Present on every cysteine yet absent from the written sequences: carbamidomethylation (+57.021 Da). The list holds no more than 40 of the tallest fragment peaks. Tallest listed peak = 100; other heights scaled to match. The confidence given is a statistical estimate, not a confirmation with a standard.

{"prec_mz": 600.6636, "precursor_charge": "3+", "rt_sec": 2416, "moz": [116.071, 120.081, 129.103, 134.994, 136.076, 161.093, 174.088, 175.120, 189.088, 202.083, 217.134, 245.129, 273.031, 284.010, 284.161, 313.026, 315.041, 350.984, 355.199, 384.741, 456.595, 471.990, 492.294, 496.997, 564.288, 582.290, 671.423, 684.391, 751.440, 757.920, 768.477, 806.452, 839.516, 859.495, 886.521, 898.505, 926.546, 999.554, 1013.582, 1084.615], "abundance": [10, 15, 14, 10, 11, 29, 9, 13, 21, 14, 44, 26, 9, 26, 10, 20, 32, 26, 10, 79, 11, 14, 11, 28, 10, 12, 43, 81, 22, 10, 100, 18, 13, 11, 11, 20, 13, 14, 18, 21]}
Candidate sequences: {"TSPFPSVASSAPPLTGKR": 0.99}
Modifications: none
Molecular formula: C80H130N22O25
Share of listed intensity explained: 62%
Protein: POZ-, AT hook-, and zinc finger-containing protein 1 (PATZ1, Q9HBE1)
Neutral mass: 1798.969 Da
Residues the ladder does not order: T1-S2, P5-V7, P13-K17
What each peak is: 120.081 -> immonium F; 161.093 -> a2; 175.120 -> y1; 189.088 -> b2; 217.134 -> int PF-CO; 245.129 -> int PF; 284.161 -> int PSV; 355.199 -> int PSVA; 384.741 -> y7²⁺; 671.423 -> y6; 684.391 -> y14²⁺; 757.920 -> y15²⁺; 768.477 -> y7; 806.452 -> y16²⁺; 839.516 -> y8; 926.546 -> y9; 1013.582 -> y10; 1084.615 -> y11

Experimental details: The sample originates from Homo sapiens. The technique used to fragment the peptides was HCD.